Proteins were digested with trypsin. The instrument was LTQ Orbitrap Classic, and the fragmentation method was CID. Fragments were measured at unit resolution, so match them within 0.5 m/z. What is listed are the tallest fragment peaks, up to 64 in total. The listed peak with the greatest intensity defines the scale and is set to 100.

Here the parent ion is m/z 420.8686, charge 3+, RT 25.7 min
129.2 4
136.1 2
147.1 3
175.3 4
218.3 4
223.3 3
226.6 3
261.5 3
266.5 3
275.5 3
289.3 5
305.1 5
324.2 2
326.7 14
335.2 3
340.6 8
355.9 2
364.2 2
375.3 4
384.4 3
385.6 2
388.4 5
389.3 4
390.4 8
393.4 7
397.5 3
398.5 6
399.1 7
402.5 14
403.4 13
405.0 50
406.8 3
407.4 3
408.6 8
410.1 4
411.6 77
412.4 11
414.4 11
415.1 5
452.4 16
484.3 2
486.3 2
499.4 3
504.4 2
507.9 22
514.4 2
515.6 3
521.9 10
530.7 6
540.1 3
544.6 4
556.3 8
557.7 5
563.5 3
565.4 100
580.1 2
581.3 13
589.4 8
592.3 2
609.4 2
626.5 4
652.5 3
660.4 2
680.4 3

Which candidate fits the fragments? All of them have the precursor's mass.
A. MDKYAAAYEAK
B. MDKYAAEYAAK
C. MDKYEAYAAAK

B: MDKYAAEYAAK. Matched ions (b and y): 14 for A, 19 for B and 9 for C.

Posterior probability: 99%
Peak assignments: 565.4 [y10^2], 405.0 [b7^2], 507.9 [y9^2], 452.4 [y4], 326.7 [y6^2], 581.3 [y5], 340.6 [b6^2], 289.3 [y3], 218.3 [y2], 375.3 [b3], 680.4 [b6], 147.1 [y1], 136.1 [Imm-Y], 609.4 [b5]